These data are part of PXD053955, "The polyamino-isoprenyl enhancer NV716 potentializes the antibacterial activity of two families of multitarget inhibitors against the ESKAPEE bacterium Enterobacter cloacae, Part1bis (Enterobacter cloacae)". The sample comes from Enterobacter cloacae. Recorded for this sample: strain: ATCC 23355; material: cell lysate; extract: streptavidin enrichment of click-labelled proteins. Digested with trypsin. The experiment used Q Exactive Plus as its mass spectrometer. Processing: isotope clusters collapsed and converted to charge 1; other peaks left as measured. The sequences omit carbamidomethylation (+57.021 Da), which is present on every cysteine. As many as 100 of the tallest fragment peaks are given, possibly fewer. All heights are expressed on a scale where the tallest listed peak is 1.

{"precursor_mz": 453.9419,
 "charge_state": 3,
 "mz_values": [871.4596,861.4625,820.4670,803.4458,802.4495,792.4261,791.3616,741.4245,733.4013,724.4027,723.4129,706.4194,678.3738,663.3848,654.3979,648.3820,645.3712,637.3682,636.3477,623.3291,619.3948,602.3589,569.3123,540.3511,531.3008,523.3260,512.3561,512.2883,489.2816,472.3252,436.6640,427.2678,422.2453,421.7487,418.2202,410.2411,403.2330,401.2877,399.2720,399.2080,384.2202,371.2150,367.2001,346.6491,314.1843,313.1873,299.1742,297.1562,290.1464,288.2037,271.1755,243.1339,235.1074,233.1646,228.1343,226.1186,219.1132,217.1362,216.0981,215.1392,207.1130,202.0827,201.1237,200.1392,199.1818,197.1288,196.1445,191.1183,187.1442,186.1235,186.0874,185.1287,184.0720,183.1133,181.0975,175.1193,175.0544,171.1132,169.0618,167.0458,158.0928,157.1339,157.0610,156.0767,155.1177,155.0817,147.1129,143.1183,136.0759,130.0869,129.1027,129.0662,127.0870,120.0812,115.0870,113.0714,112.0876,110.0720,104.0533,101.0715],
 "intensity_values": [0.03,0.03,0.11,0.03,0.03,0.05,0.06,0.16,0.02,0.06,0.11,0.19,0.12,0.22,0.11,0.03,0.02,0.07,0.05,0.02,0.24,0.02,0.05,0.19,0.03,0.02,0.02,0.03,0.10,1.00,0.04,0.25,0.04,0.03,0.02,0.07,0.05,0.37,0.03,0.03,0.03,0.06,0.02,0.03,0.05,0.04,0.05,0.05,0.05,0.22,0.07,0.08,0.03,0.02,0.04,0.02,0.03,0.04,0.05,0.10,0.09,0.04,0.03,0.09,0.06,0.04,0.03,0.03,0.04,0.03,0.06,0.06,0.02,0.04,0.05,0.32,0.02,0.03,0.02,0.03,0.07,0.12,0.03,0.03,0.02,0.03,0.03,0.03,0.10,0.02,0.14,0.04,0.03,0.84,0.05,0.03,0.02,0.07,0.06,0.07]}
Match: KGQLLNSFALLR [99%]
Modifications: none | Molecular formula: C62H106N18O16 | Error: +0.3 ppm | Explained intensity: 68% | Bonds covered: 10 of 11 | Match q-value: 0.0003 | Observed mass: 1358.804 Da
Ion assignments:
101.0715,Imm-Q
112.0876,Imm-R-NH3
120.0812,Imm-F
157.1339,internal AL-CO
158.0928,y1-NH3+
175.1193,y1+
184.0720,internal NS-H2O
185.1287,internal AL
186.0874,internal GQ
186.1235,b2+
191.1183,internal FA-CO
200.1392,internal LN-CO
202.0827,internal NS
207.1130,internal SF-CO
219.1132,internal FA
228.1343,internal LN
235.1074,internal SF
271.1755,y2-NH3+
288.2037,y2+
297.1562,b3-NH3+
299.1742,internal GQL
314.1843,b3+
371.2150,b7++
399.2720,a4+
401.2877,y3+
410.2411,b4-NH3+
427.2678,b4+
472.3252,y4+
512.3561,a5+
523.3260,b5-NH3+
540.3511,b5+
602.3589,y5-NH3+
619.3948,y5+
637.3682,b6-NH3+
654.3979,b6+
706.4194,y6+
723.4129,b7-H2O+
724.4027,b7-NH3+
741.4245,b7+
802.4495,y7-H2O+
803.4458,y7-NH3+
820.4670,y7+
871.4596,b8-NH3+